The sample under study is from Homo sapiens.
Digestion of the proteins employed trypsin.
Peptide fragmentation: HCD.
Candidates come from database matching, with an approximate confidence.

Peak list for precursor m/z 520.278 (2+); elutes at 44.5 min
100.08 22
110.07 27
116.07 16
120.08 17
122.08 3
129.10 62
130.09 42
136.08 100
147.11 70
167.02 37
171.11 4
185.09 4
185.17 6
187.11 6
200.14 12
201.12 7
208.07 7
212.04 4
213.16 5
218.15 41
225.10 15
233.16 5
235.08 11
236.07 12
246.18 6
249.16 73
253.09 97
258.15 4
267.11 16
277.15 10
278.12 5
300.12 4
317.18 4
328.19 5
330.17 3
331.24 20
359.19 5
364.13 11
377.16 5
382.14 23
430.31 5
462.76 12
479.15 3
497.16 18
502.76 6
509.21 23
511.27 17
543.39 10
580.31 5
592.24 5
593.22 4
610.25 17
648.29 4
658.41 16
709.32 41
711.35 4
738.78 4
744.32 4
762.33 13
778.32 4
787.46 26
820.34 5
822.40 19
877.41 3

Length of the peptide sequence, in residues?
The peptide has 9 residues.

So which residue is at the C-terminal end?
Lysine (K)

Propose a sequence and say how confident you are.
#1 DHEN(+0.98)IVIAK: 0.99

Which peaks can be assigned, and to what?
147.11,y1
218.15,y2
331.24,y3
430.31,y4
543.39,y5
658.41,y6
787.46,y7
462.76,y8^2+
253.09,b2
382.14,b3
497.16,b4
610.25,b5
709.32,b6
822.40,b7
129.10,y1-H2O
130.09,y1-NH3
200.14,y2-H2O
201.12,y2-NH3
235.08,b2-H2O
364.13,b3-H2O
479.15,b4-H2O
593.22,b5-NH3
225.10,a2
511.27,precursor-H2O^2+
185.17,int(IV-CO)
213.16,int(IV)
267.11,int(HE)
328.19,int(N(+0.98)IV)
110.07,imm. H

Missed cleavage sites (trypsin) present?
None present.

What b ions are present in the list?
b2, b3, b4, b5, b6 and b7.

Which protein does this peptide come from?
Protein disulfide-isomerase (P4HB, P07237), residues 416 to 424.

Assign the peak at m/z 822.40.
The ion b7 accounts for m/z 822.40: the first 7 residues (DHENIVI), charge 1+.